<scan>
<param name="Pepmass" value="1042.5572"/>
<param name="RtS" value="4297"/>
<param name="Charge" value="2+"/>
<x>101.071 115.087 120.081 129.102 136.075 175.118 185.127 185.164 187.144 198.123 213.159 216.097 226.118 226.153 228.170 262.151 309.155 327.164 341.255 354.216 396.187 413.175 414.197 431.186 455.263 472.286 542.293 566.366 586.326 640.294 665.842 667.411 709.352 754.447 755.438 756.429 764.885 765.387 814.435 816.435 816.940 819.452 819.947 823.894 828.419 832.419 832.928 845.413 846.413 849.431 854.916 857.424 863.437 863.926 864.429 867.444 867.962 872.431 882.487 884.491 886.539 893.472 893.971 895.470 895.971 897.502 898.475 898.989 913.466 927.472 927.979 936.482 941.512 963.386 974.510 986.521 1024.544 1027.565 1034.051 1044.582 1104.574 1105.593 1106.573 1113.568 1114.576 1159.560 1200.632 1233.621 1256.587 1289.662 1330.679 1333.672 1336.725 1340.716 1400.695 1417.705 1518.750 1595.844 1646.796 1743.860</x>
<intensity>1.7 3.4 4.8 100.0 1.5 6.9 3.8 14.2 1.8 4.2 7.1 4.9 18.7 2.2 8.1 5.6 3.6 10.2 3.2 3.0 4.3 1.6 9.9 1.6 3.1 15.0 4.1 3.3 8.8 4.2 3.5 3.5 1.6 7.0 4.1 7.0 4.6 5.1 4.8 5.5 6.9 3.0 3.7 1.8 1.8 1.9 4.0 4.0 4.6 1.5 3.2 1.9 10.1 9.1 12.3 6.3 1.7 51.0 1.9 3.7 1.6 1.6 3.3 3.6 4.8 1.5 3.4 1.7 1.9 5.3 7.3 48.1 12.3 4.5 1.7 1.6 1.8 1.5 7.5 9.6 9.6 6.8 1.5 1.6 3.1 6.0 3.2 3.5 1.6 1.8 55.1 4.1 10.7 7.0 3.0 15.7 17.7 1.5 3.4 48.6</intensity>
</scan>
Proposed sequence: IVKPQTSPEYGQGINPISR (99%)
PTMs: none | Theoretical neutral mass: 2083.1062 Da | Error: -3.0 ppm | Species: Homo sapiens | Precursor neutral mass: 2083.100 Da
Labelled peaks: 101.071: imm Q, 136.075: imm Y, 175.118: y1, 185.164: a2, 198.123: PQ-CO internal, 213.159: b2, 226.118: PQ internal, 226.153: KP internal, 228.170: VK internal, 262.151: y2, 309.155: PQT-H2O internal, 327.164: PQT internal, 341.255: b3, 414.197: PQTS internal, 455.263: y4-NH3, 472.286: y4, 566.366: b5, 586.326: y5, 640.294: PQTSPE internal, 665.842: y12²⁺, 667.411: b6, 709.352: y13²⁺, 754.447: b7, 756.429: y7, 823.894: y15²⁺, 863.437: y16-H2O²⁺, 863.926: y16-NH3²⁺, 864.429: y16-NH3²⁺ iso1, 872.431: y16²⁺, 884.491: y8, 927.472: y17-H2O²⁺, 927.979: y17-NH3²⁺, 936.482: y17²⁺, 941.512: y9, 1034.051: prec-NH3²⁺, 1104.574: y10, 1200.632: b11, 1233.621: y11, 1330.679: y12, 1400.695: y13-NH3, 1417.705: y13, 1518.750: y14, 1646.796: y15, 1743.860: y16

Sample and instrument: The material is from Homo sapiens. The sample: material: cultured cells; method: SILAC triplex (light, medium, heavy), Q Exactive HCD DDA; mixed cell types: embryonic stem cells, embryonic stem cell-derived MSC, bone marrow-derived MSC; extract: nuclear protein fraction; fraction: 12. Frag. method: HCD.